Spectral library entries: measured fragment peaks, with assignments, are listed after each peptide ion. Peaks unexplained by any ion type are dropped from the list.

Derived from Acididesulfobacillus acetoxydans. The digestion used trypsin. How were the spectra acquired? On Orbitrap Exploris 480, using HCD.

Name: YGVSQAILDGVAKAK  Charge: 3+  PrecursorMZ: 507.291
> 101.07   32 <Q immonium>
> 129.10   100 <y1-H2O>
> 130.09   19 <y1-NH3>
> 136.08   96 <Y immonium>
> 147.11   16 <y1>
> 221.09   19 <b2>
> 287.14   13 <int SQA>
> 417.28   14 <y4>
> 573.38   26 <y6>
> 600.85   33 <y12(2+)>
> 606.29   36 <b6>
> 688.40   55 <y7>
> 801.49   63 <y8>
> 985.61   19 <y10>
Confidence in the match: firm, 99%

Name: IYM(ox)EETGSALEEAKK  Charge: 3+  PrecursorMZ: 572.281
> 102.06   18 <E immonium>
> 129.10   75 <y1-H2O>
> 130.09   14 <y1-NH3>
> 136.08   100 <Y immonium>
> 147.11   22 <y1>
> 249.16   94 <a2>
> 275.21   17 <y2>
> 277.15   22 <b2>
> 346.25   21 <y3>
> 359.21   17 <y6(2+)>
> 406.13   23 <int M(ox)EE>
> 475.29   33 <y4>
> 604.33   67 <y5>
> 637.32   25 <y12-H2O(2+)>
> 646.33   14 <y12(2+)>
> 687.84   21 <y13-CH4SO(2+)>
> 717.42   54 <y6>
> 719.84   58 <y13(2+)>
> 720.35   60 <y13(2+) 13C>
> 769.38   21 <y14-CH4SO(2+)>
> 788.45   33 <y7>
> 801.37   46 <y14(2+)>
> 875.50   21 <y8>
> 932.51   48 <y9>
> 1033.56   48 <y10>
> 1162.59   25 <y11>
> 1291.65   27 <y12>
Confidence in the match: firm, 99%